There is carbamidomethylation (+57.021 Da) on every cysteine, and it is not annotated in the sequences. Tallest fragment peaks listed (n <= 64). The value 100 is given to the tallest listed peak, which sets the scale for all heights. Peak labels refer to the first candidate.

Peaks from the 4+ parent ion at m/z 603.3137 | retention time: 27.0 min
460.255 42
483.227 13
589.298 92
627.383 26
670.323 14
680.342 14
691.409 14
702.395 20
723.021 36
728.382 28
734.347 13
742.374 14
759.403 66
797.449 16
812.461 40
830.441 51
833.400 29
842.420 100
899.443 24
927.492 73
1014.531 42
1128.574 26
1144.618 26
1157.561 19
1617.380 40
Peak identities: 460.255 (y4), 589.298 (y5), 759.403 (y7), 830.441 (y8), 927.492 (y9), 1014.531 (y10), 1128.574 (y11), 842.420 (y16^2), 899.443 (y17^2), 742.374 (b13^2), 670.323 (int. PNTDKN)
Putative peptide: ILEEKNPNTDKNSPAGLEDVAR [highly likely, 90%]
Molecular formula: C101H168N30O38
Mass error: +5.0 ppm
Explained intensity: 62%

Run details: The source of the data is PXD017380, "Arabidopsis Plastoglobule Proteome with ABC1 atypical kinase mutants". The sample is from Arabidopsis thaliana. Sample details: strain: Col-0; time: 2.5 weeks growth; medium: soil, 16 hour photoperiod. For digestion, trypsin was used. Note that the instrument was Q Exactive.